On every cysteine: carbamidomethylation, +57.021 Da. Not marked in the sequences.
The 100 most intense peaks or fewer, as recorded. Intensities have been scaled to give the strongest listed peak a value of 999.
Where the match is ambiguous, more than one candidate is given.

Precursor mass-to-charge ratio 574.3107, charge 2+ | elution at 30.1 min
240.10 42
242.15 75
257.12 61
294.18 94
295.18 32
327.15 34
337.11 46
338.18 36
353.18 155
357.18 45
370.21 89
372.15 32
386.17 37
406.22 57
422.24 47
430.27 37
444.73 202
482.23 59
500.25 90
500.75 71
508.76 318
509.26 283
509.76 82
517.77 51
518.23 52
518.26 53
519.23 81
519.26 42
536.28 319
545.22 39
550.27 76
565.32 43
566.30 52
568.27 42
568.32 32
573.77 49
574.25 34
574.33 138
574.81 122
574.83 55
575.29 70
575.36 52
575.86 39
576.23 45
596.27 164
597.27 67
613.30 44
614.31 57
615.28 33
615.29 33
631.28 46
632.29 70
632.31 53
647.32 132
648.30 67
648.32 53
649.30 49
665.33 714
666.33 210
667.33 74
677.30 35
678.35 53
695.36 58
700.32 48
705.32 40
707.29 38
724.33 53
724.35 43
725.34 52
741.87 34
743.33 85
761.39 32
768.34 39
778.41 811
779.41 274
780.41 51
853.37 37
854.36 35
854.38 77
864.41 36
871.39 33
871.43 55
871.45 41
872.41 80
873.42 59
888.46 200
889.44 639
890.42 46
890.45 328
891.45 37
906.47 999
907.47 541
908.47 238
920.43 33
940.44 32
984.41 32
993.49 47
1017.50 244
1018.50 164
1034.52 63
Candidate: LQQLENQFK
Match confidence: 99%
PTMs: none
Elemental formula: C51H82N14O16
Matched intensity: 66%
Cleavages seen: 7 of 8
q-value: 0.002
Explained peaks: 294.18 is y2, 422.24 is y3, 536.28 is y4, 665.33 is y5, 778.41 is y6, 906.47 is y7, 1034.52 is y8, 517.77 is y8(2+), 242.15 is b2, 370.21 is b3, 647.32 is y5-H2O, 648.30 is y5-NH3, 761.39 is y6-NH3, 888.46 is y7-H2O, 889.44 is y7-NH3, 444.73 is y7-H2O(2+), 1017.50 is y8-NH3, 508.76 is y8-H2O(2+), 353.18 is b3-NH3, 257.12 is internal-QQ, 357.18 is internal-LEN, 372.15 is internal-ENQ, 509.26 is y8-H2O(2+) M+1, 509.76 is y8-H2O(2+) M+2, 648.32 is y5-H2O M+1, 649.30 is y5-NH3 M+1, 666.33 is y5 M+1, 667.33 is y5 M+2, 779.41 is y6 M+1, 780.41 is y6 M+2, 907.47 is y7 M+1, 908.47 is y7 M+2, 1018.50 is y8-NH3 M+1

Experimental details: Taxon: Adineta vaga. Conditions of this sample: material: whole animal soluble protein extract. Proteins were subjected to digestion with trypsin. Mass spectrometer: timsTOF Pro.